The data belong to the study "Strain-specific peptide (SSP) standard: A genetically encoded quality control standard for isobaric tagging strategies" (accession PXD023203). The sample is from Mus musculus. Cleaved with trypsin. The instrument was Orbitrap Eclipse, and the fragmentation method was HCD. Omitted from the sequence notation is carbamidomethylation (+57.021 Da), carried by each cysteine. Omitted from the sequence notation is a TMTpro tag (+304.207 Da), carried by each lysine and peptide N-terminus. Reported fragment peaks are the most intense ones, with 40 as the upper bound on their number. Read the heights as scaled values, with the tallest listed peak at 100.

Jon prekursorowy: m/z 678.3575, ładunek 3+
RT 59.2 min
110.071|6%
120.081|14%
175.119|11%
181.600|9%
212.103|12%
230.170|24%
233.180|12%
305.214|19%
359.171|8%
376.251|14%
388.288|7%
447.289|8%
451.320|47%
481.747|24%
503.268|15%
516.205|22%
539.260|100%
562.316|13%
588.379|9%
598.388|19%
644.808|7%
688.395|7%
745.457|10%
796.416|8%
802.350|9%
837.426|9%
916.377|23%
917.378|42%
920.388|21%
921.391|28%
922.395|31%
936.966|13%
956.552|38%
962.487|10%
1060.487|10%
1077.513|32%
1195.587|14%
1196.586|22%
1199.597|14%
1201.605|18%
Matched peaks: {"451.320": "y1", "598.388": "y2", "745.457": "y3", "956.552": "y5", "376.251": "b1", "447.289": "b2", "562.316": "b3", "962.487": "b6", "481.747": "b6²⁺", "1077.513": "b7", "539.260": "b7²⁺", "644.808": "b9²⁺", "1060.487": "b7-NH3", "212.103": "internal PN", "359.171": "internal PNF", "516.205": "internal DRED", "120.081": "Imm-F", "305.214": "cleaved tag"}
Suggested sequence: AADREDDPNFFK [99%]
Modifications: only the fixed ones | Formula: C78[13C]14H139N19[15N]4O28 | Precursor error: -0.2 ppm | Explained intensity: 54% | Backbone bonds with an ion: 8 of 11 | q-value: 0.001 | Observed mass: 2032.051 Da | Order not fixed by the main ion series: R4-D6, P8-N9